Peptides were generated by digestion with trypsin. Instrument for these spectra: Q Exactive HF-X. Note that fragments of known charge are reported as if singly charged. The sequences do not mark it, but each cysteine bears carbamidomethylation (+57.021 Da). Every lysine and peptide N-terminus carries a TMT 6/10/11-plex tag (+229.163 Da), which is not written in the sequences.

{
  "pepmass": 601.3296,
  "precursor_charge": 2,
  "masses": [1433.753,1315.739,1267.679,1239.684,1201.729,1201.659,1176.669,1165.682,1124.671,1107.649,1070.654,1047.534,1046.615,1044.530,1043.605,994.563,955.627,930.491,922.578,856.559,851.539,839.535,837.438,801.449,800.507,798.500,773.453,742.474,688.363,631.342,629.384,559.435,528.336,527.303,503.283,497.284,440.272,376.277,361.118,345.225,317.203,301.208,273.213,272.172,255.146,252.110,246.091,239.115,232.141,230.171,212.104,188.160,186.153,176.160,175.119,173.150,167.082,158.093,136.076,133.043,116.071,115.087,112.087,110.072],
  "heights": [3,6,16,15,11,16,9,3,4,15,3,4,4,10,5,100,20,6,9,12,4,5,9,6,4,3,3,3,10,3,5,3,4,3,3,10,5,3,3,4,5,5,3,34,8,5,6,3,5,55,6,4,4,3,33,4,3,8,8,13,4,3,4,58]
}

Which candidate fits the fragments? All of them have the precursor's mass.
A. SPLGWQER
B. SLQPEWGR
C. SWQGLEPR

C, sequence SWQGLEPR. The b and y ion matches total 2 for A, 3 for B and 8 for C.

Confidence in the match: very high
Peak annotations:
230.171,intact tag
272.172,y2
175.119,y1
1201.659,parent
688.363,b4
158.093,y1-17
255.146,y2-17
930.491,b6
801.449,b5
317.203,b1
112.087,Imm-R-17
773.453,a5
631.342,b3
503.283,b2